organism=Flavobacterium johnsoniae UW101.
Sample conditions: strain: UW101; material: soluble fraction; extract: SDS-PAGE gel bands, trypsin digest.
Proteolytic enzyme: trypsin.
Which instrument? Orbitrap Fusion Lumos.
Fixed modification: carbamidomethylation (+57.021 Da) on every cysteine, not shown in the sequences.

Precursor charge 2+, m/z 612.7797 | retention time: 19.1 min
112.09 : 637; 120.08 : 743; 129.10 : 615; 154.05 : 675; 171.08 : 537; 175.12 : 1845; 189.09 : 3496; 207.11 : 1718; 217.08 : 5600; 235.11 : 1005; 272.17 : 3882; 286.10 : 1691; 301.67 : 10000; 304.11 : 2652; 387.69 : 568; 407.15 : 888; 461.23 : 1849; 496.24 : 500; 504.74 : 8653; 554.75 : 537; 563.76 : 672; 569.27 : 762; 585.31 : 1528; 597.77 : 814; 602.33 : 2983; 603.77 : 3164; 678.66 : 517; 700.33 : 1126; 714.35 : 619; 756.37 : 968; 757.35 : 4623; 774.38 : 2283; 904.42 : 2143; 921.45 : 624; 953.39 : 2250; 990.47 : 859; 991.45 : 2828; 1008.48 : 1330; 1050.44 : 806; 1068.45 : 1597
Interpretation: SESFGDSSRPR
Conf.: very strong
Molecular formula: C49H77N17O20 | Calculated mass: 1223.5531 Da | Error: -6.7 ppm | Explained intensity: 91% | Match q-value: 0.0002 | From protein: RNA helicase (Fjoh_2402, A5FH88) | Protein's organism: Flavobacterium johnsoniae | Order not fixed by the main ion series: G5-D6, S7-R9
Interpreted peaks: 175.12 = y1+ | 272.17 = y2+ | 602.33 = y5+ | 301.67 = y5++ | 774.38 = y7+ | 387.69 = y7++ | 921.45 = y8+ | 461.23 = y8++ | 1008.48 = y9+ | 504.74 = y9++ | 569.27 = y10++ | 217.08 = b2+ | 304.11 = b3+ | 953.39 = b9+ | 1050.44 = b10+ | 585.31 = y5-NH3+ | 700.33 = y6-NH3+ | 756.37 = y7-H2O+ | 757.35 = y7-NH3+ | 904.42 = y8-NH3+ | 990.47 = y9-H2O+ | 991.45 = y9-NH3+ | 286.10 = b3-H2O+ | 189.09 = a2+ | 603.77 = precursor-H2O++ | 207.11 = int(SF-CO) | 235.11 = int(SF) | 407.15 = int(SFGD) | 112.09 = Imm-R-NH3 | 120.08 = Imm-F